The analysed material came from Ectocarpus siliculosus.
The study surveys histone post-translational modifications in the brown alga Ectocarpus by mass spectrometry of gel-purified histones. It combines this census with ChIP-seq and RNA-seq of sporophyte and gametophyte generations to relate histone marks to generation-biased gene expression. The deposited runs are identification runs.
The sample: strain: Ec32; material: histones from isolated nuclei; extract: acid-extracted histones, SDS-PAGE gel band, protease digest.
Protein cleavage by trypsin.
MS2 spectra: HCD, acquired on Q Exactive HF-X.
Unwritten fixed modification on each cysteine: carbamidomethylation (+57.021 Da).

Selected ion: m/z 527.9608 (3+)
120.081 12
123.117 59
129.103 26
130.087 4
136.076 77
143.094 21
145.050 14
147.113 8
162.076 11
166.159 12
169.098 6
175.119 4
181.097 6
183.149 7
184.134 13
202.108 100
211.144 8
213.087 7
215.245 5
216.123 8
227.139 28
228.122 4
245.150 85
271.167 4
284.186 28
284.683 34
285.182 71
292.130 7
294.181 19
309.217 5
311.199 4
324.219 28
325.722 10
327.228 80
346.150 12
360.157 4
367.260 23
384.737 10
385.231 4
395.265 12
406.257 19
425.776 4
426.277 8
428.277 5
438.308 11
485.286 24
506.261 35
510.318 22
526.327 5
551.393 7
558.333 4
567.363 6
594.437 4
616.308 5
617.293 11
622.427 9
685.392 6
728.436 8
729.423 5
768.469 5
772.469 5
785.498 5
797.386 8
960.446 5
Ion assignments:
mz,ion
120.081,imm F
129.103,y1-H2O
130.087,y1-NH3
136.076,imm Y
147.113,y1
211.144,b2-NH3
294.181,y2
360.157,int PDF
384.737,b7-NH3++
395.265,int PIIA
438.308,b4
506.261,y4
551.393,b5
558.333,int PIIAY
594.437,a6
616.308,y5-H2O
617.293,y5-NH3
622.427,b6
768.469,b7-NH3
785.498,b7
797.386,y6
960.446,y7
Plausible peptides:
- KVPIIAYYQPDFK: high
Calculated mass: 1580.8603 Da
Explained intensity: 26%
Bond coverage: 7 of 12
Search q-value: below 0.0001
From protein: 3-ketoacyl-CoA synthase (FAE, D8LTR7)
Position in protein: 403-415
Protein's organism: Ectocarpus siliculosus
Observed mass: 1580.861 Da